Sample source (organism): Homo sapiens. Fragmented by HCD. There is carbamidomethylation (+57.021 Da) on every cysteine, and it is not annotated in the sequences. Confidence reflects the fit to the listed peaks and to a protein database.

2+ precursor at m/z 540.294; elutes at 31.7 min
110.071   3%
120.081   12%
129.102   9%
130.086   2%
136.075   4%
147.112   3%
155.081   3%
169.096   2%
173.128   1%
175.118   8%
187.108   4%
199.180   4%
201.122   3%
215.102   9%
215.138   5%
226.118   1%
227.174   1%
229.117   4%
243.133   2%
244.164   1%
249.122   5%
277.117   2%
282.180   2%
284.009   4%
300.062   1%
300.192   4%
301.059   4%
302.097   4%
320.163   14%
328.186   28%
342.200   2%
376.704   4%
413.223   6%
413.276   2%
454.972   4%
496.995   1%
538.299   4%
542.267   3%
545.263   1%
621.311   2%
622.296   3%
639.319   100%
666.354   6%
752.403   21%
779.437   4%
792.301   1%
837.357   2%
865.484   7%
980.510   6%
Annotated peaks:
  175.118 y1 +R
  413.223 y3 +TH
  542.267 y4 +E
  639.319 y5 +P
  320.163 y5 2+
  752.403 y6 +L
  376.704 y6 2+
  865.484 y7 +I
  980.510 y8 +D
  215.102 b2 +VD
  328.186 b3 +I
  621.311 y5-H2O
  622.296 y5-NH3
  187.108 a2
  300.192 a3
  199.180 int. IL-CO
  201.122 int. DI-CO
  227.174 int. IL
  229.117 int. DI
  342.200 int. DIL
  110.071 imm. H
Possible sequences:
1) VDILPETHR: 70%
2) VDLLPETHR: 30%
The sequence fits with Ile and with Leu.
Observed mass: 1078.573 Da